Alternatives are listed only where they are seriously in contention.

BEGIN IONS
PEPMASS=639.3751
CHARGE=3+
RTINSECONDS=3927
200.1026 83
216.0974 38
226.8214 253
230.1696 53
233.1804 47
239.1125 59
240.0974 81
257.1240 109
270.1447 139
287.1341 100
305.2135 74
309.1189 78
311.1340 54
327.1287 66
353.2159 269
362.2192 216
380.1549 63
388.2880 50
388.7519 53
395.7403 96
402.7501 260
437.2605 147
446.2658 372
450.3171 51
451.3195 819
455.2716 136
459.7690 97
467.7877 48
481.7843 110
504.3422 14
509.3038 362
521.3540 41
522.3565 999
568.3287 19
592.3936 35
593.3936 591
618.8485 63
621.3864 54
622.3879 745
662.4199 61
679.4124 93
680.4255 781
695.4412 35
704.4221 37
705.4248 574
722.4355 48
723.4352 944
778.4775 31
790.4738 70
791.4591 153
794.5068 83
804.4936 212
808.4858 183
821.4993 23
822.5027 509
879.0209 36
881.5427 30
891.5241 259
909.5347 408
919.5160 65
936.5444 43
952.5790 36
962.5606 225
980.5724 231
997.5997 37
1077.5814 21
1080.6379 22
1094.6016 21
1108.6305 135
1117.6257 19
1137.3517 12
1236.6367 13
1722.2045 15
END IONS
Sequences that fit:
#1 [+304.2071]-GFLTVSAQQSAAK[+304.2071] | 0.99
PTMs: a TMTpro tag on the N-terminus and a TMTpro tag on K13; Monoisotopic mass: 1915.1024 Da; Intensity explained: 74%; Cleavages seen: 11 of 12; Source protein: DUF4097 domain-containing protein (Bd2093, Q6MLC0); Location: 204-216; Species: Bdellovibrio bacteriovorus; Observed mass: 1915.103 Da; Stretches of unproven order: G1-F2
Assigned peaks: 200.1026 is int AQ | 216.0974 is int QS | 257.1240 is int QQ | 287.1341 is int SAQ | 305.2135 is cleaved tag | 395.7403 is y5-H2O++ | 451.3195 is y1 | 459.7690 is y6-H2O++ | 504.3422 is y2-H2O | 509.3038 is b2 | 522.3565 is y2 | 593.3936 is y3 | 622.3879 is b3 | 662.4199 is y4-H2O | 680.4255 is y4 | 695.4412 is a4 | 705.4248 is b4-H2O | 723.4352 is b4 | 790.4738 is y5-H2O | 791.4591 is y5-NH3 | 794.5068 is a5 | 804.4936 is b5-H2O | 808.4858 is y5 | 822.5027 is b5 | 881.5427 is a6 | 891.5241 is b6-H2O | 909.5347 is b6 | 919.5160 is y6-NH3 | 936.5444 is y6 | 952.5790 is a7 | 962.5606 is b7-H2O | 980.5724 is b7 | 1077.5814 is y8-NH3 | 1080.6379 is a8 | 1094.6016 is y8 | 1108.6305 is b8

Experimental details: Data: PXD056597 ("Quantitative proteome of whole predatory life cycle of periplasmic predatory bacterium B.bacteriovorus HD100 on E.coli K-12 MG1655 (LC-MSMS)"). The specimen is from Bdellovibrio bacteriovorus HD100. The sample: strain: HD100 and K-12 MG1655; material: cell pellet; genotype: wild type; medium: Ca/HEPES buffer. Proteolysis was carried out with trypsin. Run on Orbitrap Fusion Lumos.